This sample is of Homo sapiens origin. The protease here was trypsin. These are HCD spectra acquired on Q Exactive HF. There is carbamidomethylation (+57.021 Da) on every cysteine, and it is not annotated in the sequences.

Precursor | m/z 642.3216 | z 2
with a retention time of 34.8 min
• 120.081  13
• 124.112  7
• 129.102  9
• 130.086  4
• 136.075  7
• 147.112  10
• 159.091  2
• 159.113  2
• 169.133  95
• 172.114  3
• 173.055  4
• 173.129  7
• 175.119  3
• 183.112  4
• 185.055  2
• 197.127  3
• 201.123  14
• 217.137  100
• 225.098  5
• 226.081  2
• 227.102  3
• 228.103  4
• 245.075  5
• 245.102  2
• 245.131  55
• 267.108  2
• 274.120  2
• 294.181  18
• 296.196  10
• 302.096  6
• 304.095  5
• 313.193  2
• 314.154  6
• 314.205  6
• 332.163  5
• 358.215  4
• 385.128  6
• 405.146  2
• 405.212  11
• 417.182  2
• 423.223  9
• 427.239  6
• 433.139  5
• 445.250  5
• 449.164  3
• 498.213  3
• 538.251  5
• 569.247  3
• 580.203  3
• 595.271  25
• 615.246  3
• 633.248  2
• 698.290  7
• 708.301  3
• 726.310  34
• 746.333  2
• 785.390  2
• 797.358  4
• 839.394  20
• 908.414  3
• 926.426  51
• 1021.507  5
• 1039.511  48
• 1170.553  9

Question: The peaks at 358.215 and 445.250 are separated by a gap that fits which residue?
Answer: The step is 87.035; serine (S) has residue mass 87.032 and matches it.

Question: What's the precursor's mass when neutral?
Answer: Subtract 1.00728 from the m/z and multiply the result by 2: 1282.629 Da.

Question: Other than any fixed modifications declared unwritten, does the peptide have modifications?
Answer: No, none to report.

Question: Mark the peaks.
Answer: 120.081 imm. F, 129.102 y1-H2O, 130.086 y1-NH3, 147.112 y1, 173.055 int GD, 173.129 int LS-CO, 183.112 int LS-H2O, 201.123 int LS, 217.137 a2, 245.075 int DE, 245.131 b2, 294.181 y2, 296.196 int LSL-H2O, 302.096 int GDE, 304.095 int MGD, 314.154 int MLS-H2O, 314.205 int LSL, 332.163 int MLS, 358.215 b3, 405.212 y3-H2O, 417.182 int LMGD, 423.223 y3, 427.239 b4-H2O, 433.139 int MGDE, 445.250 b4, 449.164 int GDEF, 538.251 y4, 595.271 y5, 708.301 y6-H2O, 726.310 y6, 839.394 y7, 908.414 y8-H2O, 926.426 y8, 1021.507 y9-H2O, 1039.511 y9, 1170.553 y10

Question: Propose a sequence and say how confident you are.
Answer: LMLSLMGDEFK - near certain, 99%